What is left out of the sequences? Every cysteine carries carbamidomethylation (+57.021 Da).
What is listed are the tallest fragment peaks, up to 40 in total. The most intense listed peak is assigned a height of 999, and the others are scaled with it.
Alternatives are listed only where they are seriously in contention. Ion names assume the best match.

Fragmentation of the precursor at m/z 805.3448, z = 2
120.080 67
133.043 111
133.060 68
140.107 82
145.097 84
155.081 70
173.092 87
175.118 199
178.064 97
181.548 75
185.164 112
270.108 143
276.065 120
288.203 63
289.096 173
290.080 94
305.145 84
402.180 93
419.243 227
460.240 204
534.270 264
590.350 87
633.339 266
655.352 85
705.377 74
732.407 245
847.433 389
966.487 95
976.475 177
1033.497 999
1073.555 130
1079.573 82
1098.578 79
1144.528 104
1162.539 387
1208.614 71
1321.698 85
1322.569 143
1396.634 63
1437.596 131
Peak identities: {"133.043": "Imm-C(cam)", "145.097": "a2", "155.081": "b2-H2O", "173.092": "b2", "175.118": "y1", "270.108": "b3-H2O", "276.065": "int. DC", "288.203": "y2", "290.080": "int. CE", "419.243": "y3", "534.270": "y4", "633.339": "y5", "732.407": "y6", "847.433": "y7", "976.475": "y8", "1033.497": "y9", "1144.528": "y10-H2O", "1162.539": "y10", "1322.569": "y11", "1437.596": "y12"}
Best hit: ATDCEGEDVVDMLR
Certainty: almost certain
Runners-up: -
PTMs: only the fixed ones
Elemental formula: C63H104N18O27S2
Calculated mass: 1608.6760 Da
Explained intensity: 69%
Bond coverage: 12 of 13
Source protein: Hexokinase HKDC1 (HKDC1, Q2TB90)
Neutral mass: 1608.675 Da
Residues whose order the peaks leave open: A1-T2

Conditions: Species listed for the study: Escherichia coli and Homo sapiens. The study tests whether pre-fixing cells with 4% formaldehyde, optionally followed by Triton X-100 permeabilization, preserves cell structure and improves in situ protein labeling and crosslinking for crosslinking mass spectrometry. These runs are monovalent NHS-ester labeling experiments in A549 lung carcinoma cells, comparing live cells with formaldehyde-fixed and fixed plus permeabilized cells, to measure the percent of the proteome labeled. Live, formaldehyde-fixed or fixed+permeabilized A549 cells labeled with 1 mM NHS ester for 30 min, Tris-quenched, formaldehyde reversed by boiling, SP3 cleanup, trypsin digest, C18 ZipTip; nanoLC C18 50 cm, Orbitrap Eclipse DDA stepped HCD. Recorded for this sample: strain: A549; material: cells; treatment: 4% formaldehyde fixation; dose: 1 mM labeling reagent; time: 30 min labeling; medium: Ham's F-12K with 10% FBS. Proteolysis was carried out with trypsin. Acquisition: HCD on Orbitrap Eclipse.